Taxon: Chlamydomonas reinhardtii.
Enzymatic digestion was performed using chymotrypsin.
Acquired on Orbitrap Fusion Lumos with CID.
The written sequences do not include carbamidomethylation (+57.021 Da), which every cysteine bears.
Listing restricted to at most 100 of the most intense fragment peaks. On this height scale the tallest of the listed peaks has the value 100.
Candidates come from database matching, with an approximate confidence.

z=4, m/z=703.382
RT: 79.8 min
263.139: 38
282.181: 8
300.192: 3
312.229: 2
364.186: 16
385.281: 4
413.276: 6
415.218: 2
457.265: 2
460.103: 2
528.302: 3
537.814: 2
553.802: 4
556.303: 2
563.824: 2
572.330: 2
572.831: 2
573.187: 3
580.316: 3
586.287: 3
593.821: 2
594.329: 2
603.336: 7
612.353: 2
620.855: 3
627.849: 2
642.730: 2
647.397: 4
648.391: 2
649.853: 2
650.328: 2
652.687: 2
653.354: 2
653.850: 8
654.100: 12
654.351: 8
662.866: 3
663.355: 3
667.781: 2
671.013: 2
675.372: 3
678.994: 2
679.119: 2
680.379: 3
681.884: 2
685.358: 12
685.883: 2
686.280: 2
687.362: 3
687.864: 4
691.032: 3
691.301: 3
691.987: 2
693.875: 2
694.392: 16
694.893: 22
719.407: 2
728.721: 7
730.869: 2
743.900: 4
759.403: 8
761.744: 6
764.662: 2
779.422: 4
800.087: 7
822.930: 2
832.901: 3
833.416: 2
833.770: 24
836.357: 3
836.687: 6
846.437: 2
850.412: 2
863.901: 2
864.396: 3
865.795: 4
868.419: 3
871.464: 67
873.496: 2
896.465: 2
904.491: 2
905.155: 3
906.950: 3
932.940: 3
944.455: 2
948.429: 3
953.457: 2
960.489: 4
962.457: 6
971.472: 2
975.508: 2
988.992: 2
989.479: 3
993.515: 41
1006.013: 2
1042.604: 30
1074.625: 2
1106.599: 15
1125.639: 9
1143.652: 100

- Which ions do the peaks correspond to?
  580.316 y(9)(2+), 687.362 y(11)(2+) +VD, 743.900 y(12)(2+) +L, 779.422 y(13)(2+) +A, 652.687 y(16)(3+) +QNR, 691.032 y(17)(3+) +D, 728.721 y(18)(3+) +I, 761.744 y(19)(3+) +V, 800.087 y(20)(3+) +D, 833.770 y(21)(3+) +T, 871.464 y(22)(3+) +I, 653.850 y(22)(4+), 904.491 y(23)(3+) +V, 312.229 b(3) +VVI, 413.276 b(4) +T, 528.302 b(5) +D, 662.866 b(12)(2+), 719.407 b(13)(2+) +L, 654.351 b(12)-NH3(2+), 385.281 a(4), 654.100 y(22)(4+) M+1, 687.864 y(11)(2+) M+1

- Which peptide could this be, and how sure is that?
  VVITDVIDQNRALVDFPEQERRVV
Assignment confidence: 0.99